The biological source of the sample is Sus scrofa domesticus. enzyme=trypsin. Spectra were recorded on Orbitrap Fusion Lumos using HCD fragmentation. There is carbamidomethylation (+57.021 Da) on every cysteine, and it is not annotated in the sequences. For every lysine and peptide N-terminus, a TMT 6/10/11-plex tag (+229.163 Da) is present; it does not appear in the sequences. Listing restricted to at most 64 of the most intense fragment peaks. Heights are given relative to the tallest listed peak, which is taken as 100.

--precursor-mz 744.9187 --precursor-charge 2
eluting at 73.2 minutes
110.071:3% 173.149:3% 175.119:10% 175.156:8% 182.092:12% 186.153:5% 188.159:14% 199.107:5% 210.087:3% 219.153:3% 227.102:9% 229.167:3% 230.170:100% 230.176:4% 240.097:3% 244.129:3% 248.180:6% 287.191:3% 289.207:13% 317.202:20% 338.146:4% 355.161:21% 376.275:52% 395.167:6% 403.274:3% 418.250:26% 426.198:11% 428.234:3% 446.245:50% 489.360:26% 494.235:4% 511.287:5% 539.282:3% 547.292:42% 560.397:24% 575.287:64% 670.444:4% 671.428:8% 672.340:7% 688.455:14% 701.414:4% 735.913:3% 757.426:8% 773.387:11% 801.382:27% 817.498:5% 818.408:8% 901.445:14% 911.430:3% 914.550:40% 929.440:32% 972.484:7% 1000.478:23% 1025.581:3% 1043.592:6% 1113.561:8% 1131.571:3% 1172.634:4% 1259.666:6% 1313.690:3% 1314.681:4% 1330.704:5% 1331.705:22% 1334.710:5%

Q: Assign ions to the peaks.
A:
376.275: y_1
489.360: y_2
560.397: y_3
688.455: y_4
817.498: y_5
914.550: y_6
1043.592: y_7
1172.634: y_8
317.202: b_1
446.245: b_2
575.287: b_3
672.340: b_4
801.382: b_5
929.440: b_6
1000.478: b_7
1113.561: b_8
670.444: y_4-H2O
671.428: y_4-NH3
1025.581: y_7-H2O
428.234: b_2-H2O
911.430: b_6-H2O
289.207: a_1
418.250: a_2
547.292: a_3
773.387: a_5
901.445: a_6
972.484: a_7
735.913: parent-H2O 2+
199.107: internal-EP-CO
227.102: internal-EP
355.161: internal-PEQ
426.198: internal-PEQA
539.282: internal-PEQAL
230.170: tag ion

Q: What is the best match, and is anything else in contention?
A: SEEPEQALK (99%)

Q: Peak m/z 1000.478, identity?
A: That's b_7 at m/z 1000.478, in other words the first 7 residues (SEEPEQA), charge 1+.

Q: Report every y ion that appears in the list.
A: y1, y2, y3, y4, y5, y6, y7 and y8.